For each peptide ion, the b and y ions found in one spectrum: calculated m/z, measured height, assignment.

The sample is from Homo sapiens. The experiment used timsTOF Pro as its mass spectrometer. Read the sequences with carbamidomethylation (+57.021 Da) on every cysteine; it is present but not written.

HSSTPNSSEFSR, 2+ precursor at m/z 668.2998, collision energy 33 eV
```text
[1198.533, 46] y11
[1111.501, 35] y10
[1074.449, 32] b10
[1024.469, 14] y9
[927.380, 68] b9
[923.422, 100] y8
[712.326, 69] y6
[538.262, 69] y4
[510.231, 69] b5
[413.178, 50] b4
[409.219, 64] y3
[225.098, 78] b2
```

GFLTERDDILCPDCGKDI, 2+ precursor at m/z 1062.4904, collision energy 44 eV
```text
[1320.625, 48] b11
[1305.581, 13] y11
[1160.595, 51] b10
[1077.470, 25] y9
[1047.510, 55] b9
[964.386, 13] y8
[934.427, 46] b8
[819.400, 12] b7
[804.356, 100] y7
[707.303, 95] y6
[592.276, 42] y5
[432.245, 54] y4
[375.224, 26] y3
```

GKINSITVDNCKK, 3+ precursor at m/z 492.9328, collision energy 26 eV
```text
[1064.541, 15] y9
[977.508, 35] y8
[928.510, 45] b9
[864.424, 30] y7
[813.483, 66] b8
[763.377, 65] y6
[714.414, 99] b7
[664.308, 56] y5
[646.337, 12] y11++
[613.367, 46] b6
[589.795, 79] y10++
[549.281, 50] y4
[532.774, 50] y9++
[500.283, 100] b5
[489.258, 12] y8++
[435.238, 100] y3
[432.716, 84] y7++
[413.251, 43] b4
[382.192, 85] y6++
[357.711, 43] b7++
[332.658, 61] y5++
[299.208, 15] b3
[275.208, 37] y2
```

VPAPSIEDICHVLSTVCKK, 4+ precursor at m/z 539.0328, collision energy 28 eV
```text
[1071.598, 26] y9
[1027.524, 20] y18++
[978.998, 36] y17++
[943.479, 61] y16++
[934.539, 21] y8
[922.488, 9] b9
[894.953, 27] y15++
[851.437, 36] y14++
[835.471, 29] y7
[809.404, 16] b8
[794.895, 19] y13++
[730.373, 100] y12++
[722.387, 46] y6
[694.377, 40] b7
[672.860, 64] y11++
[635.354, 19] y5
[616.318, 53] y10++
[610.292, 55] b11++
[565.334, 32] b6
[536.303, 70] y9++
[534.307, 51] y4
[467.773, 44] y8++
[452.250, 30] b5
[435.238, 75] y3
[268.166, 16] b3
[197.128, 18] b2
```

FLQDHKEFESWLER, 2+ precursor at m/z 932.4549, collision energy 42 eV
```text
[1095.510, 21] y8
[1045.510, 30] b8
[966.468, 22] y7
[769.399, 23] b6
[690.357, 100] y5
[641.304, 67] b5
[504.245, 11] b4
[417.246, 42] y3
[389.218, 40] b3
```